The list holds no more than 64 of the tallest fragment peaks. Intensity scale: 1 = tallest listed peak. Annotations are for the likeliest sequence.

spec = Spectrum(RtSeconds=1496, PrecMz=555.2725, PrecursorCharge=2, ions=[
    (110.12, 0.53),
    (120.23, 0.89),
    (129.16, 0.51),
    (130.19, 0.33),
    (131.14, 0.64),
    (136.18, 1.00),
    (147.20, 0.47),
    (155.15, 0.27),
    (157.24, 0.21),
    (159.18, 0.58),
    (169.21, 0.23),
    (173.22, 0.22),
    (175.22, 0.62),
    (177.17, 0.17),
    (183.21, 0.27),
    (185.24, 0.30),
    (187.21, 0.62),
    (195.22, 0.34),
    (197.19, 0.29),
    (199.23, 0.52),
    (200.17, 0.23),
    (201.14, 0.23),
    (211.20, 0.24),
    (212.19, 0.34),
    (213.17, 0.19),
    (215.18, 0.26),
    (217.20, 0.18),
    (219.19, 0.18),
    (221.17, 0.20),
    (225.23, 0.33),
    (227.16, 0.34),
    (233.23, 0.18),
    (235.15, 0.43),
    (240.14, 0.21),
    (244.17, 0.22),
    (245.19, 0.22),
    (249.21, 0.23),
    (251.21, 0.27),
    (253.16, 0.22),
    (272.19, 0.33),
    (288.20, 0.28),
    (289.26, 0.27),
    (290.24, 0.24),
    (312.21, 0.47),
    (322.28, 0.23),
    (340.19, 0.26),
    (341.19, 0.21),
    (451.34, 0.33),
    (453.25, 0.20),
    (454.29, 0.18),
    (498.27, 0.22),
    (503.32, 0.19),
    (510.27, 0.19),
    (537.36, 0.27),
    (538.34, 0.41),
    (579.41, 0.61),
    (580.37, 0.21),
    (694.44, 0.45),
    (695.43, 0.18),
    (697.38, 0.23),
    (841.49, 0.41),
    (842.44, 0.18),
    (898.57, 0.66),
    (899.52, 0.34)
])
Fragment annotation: immonium F at 120.23, immonium Y at 136.18, y1-H2O at 157.24, y1 at 175.22, b2 at 212.19, b3-H2O at 251.21, y2 at 288.20, y3 at 451.34, a5 at 503.32, y4 at 579.41, y4 M+1 at 580.37, y5 at 694.44, y5 M+1 at 695.43, y6 at 841.49, y6 M+1 at 842.44, y7 at 898.57, y7 M+1 at 899.52
Ranked matches:
1. NPGFDQYLR (near certain)
Modified residues: none | Molecular formula: C50H72N14O15 | Share of listed intensity explained: 34% | Bond coverage: 7 of 8 | Protein: Nuclear pore complex protein Nup205 (411918, A0A7M7TFE8) | Position in protein: 717-725 | Neutral mass: 1108.530 Da | Order taken from the database: N1-P2

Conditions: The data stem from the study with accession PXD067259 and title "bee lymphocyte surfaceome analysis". Sample organism: Apis mellifera. Recorded for this sample: material: hemocytes; extract: cell-surface tryptic shaving peptides. Digestion protease: trypsin. Spectra were acquired by HCD fragmentation; the instrument was Orbitrap Exploris 240. Expect fragment mass errors of up to 0.5 m/z.